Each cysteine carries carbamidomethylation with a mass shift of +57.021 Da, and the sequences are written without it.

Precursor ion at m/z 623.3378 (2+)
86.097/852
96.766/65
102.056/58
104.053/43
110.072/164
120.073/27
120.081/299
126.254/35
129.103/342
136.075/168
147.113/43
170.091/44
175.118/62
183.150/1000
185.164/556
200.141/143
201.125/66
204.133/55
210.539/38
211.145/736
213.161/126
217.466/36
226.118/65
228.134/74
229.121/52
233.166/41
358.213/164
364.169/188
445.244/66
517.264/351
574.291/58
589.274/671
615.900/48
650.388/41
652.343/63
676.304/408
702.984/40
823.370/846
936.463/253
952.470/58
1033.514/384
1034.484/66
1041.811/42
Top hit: VIPLFSPQCGK, 0.99
Modified residues: only the fixed ones
Chemical formula: C57H92N14O15S
Monoisotopic mass: 1244.6587 Da
Intensity explained: 83%
Backbone bonds with an ion: 8 of 10
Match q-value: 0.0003
Neutral mass: 1244.661 Da
Stretches of unproven order: V1-I2, P7-Q8
Fragment annotation:
86.097 → L/I immonium
120.081 → F immonium
129.103 → y1-H2O
147.113 → y1
183.150 → IP-CO internal
185.164 → a2
204.133 → y2
211.145 → IP internal
213.161 → b2
226.118 → PQ internal
358.213 → PLF internal
364.169 → y3
445.244 → PLFS internal
517.264 → y9^2
589.274 → y5
676.304 → y6
823.370 → y7
936.463 → y8
1033.514 → y9

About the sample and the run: The biological source of the sample is Rattus norvegicus. Cells lysed in IP lysis buffer; media proteins acetone-precipitated; urea denaturation, TCEP reduction, iodoacetamide alkylation, trypsin digestion, C18 tip desalting; LC-MS/MS on Q Exactive. The sample: treatment: vehicle (DMSO); dose: 0 µM (1% DMSO); time: 24 h. Digestion enzyme: trypsin. MS instrument: Q Exactive.